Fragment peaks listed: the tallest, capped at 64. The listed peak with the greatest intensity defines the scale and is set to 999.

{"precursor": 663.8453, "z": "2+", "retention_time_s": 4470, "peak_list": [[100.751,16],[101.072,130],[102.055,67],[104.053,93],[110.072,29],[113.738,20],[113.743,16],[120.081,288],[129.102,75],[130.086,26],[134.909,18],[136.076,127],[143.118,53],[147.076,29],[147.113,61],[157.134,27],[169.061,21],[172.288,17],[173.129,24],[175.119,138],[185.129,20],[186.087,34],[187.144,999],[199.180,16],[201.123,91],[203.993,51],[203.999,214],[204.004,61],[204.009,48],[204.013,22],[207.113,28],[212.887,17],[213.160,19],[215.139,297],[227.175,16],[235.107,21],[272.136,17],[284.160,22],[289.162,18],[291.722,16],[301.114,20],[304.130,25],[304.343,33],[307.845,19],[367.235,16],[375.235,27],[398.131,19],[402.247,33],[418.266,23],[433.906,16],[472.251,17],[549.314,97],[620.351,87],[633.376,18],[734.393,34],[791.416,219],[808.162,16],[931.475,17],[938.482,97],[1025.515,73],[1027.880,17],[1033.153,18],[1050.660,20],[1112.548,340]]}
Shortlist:
1. TLSSFGNAFLNR, probability 0.99
Molecular formula: C59H91N17O18
Precursor mass error: +2.4 ppm
Cleavages seen: 10 of 11
Observed mass: 1325.676 Da
Stretches of unproven order: T1-L2
Peak assignments:
- immonium F, 120.081
- internal-LS-CO, 173.129
- y1, 175.119
- internal-NA, 186.087
- a2, 187.144
- internal-LS, 201.123
- internal-SF-CO, 207.113
- b2, 215.139
- internal-SF, 235.107
- y2-NH3, 272.136
- b3-H2O, 284.160
- y2, 289.162
- y3, 402.247
- y4, 549.314
- y5, 620.351
- y6, 734.393
- y7, 791.416
- y8, 938.482
- y9, 1025.515
- y10, 1112.548

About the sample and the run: Digestion: trypsin. The experiment used Q Exactive as its mass spectrometer.